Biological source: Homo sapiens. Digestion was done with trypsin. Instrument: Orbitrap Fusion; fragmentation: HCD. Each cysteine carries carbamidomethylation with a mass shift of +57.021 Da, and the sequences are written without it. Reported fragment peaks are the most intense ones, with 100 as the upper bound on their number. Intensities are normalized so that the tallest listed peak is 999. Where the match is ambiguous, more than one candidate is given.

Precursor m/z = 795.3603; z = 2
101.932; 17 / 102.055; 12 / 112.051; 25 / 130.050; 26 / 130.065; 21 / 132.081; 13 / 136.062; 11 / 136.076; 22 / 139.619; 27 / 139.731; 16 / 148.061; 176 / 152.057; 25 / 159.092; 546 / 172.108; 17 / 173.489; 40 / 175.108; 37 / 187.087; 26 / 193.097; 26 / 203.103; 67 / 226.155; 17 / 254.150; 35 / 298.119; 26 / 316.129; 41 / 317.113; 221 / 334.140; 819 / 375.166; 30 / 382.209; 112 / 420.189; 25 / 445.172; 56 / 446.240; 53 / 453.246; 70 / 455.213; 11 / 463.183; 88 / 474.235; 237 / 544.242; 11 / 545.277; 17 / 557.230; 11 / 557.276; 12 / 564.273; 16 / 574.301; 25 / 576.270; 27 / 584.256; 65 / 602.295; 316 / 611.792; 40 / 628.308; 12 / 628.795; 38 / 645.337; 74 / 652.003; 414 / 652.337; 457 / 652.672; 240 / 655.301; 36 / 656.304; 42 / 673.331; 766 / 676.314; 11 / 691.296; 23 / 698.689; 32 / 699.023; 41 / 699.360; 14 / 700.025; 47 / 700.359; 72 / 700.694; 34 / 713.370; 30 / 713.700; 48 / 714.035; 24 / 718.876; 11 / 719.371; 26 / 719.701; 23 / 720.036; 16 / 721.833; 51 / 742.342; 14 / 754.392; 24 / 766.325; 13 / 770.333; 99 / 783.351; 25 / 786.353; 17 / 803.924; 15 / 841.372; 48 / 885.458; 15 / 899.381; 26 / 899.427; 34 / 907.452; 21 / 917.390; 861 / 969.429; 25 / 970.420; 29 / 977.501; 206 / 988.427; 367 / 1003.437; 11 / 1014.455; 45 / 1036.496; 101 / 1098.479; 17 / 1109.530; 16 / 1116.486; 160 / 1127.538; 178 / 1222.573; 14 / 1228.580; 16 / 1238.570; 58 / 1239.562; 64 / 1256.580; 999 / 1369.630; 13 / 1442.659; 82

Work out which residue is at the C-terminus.
E, glutamate.

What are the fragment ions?
imm. E	102.055
y1-H2O	130.050
imm. Y	136.076
y1	148.061
imm. W	159.092
a2	193.097
int. PGV	254.150
y2-H2O	316.129
y2	334.140
b4	375.166
int. PGVQ	382.209
y3-H2O	445.172
a5	446.240
int. PGVQA	453.246
int. PEDL	455.213
y3	463.183
b5	474.235
int. DLEW	544.242
a6	574.301
y4	576.270
int. PEDLE	584.256
b6	602.295
a7	645.337
b7-NH3	656.304
b7	673.331
y5	691.296
int. PEDLEW	770.333
p-H2O++	786.353
y7-H2O	899.381
b9	899.427
y7	917.390
y8-H2O	970.420
y8	988.427
b10	1014.455
y9-H2O	1098.479
b11-H2O	1109.530
y9	1116.486
b11	1127.538
a12	1228.580
b12-H2O	1238.570
b12-NH3	1239.562
b12	1256.580
y12	1369.630
b13	1442.659

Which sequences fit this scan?
#1 GYPGVQAPEDLEWE, firm

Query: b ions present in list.
b4, b5, b6, b7, b9, b10, b11, b12 and b13.

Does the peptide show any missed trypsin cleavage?
None were missed.

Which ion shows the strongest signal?
Peak at m/z 1256.580, assigned b12: the first 12 residues (GYPGVQAPEDLE), charge 1+.